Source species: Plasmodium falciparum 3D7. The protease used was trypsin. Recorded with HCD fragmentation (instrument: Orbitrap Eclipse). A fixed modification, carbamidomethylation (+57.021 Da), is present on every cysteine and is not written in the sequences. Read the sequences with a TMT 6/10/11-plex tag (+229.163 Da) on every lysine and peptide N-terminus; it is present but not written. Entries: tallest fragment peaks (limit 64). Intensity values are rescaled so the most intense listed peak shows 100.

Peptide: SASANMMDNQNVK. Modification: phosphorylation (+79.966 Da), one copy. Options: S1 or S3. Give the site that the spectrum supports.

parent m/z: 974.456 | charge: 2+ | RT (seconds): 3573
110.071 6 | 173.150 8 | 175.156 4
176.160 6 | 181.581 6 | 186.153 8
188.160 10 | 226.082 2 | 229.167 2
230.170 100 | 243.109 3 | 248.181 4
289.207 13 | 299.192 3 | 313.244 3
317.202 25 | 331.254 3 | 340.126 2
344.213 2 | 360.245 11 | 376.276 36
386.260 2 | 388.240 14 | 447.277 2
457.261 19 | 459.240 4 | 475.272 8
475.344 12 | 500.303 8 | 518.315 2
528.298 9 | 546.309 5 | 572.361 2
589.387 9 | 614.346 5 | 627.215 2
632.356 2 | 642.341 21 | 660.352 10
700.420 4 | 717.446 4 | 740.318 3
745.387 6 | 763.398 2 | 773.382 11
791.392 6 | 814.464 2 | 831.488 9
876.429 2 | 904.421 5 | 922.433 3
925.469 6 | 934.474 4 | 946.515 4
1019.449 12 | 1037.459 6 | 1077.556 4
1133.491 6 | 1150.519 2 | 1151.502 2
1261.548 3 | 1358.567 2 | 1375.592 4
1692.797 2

The position is S3, as in SAS[Phospho]ANMMDNQNVK. For b1+ at 317.202 and b2+ at 388.240, S3 gives a match and placement on S1 gives none.

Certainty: very strong
What each peak is: intact tag = 230.170, int(NQ) = 243.109, a1+ = 289.207, b1+ = 317.202, a2+ = 360.245, y1+ = 376.276, b2+ = 388.240, b3-H3PO4+ = 457.261, y2+ = 475.344, b4-H3PO4+ = 528.298, y3-NH3+ = 572.361, y3+ = 589.387, b5-H3PO4+ = 642.341, y4-NH3+ = 700.420, y4+ = 717.446, b5+ = 740.318, b6-H3PO4+ = 773.382, y5-NH3+ = 814.464, y5+ = 831.488, b7-H3PO4+ = 904.421, precursor-H3PO4++ = 925.469, y6+ = 946.515, b8-H3PO4+ = 1019.449, y7+ = 1077.556, b9-H3PO4+ = 1133.491, b10-H3PO4+ = 1261.548, b11-H3PO4+ = 1375.592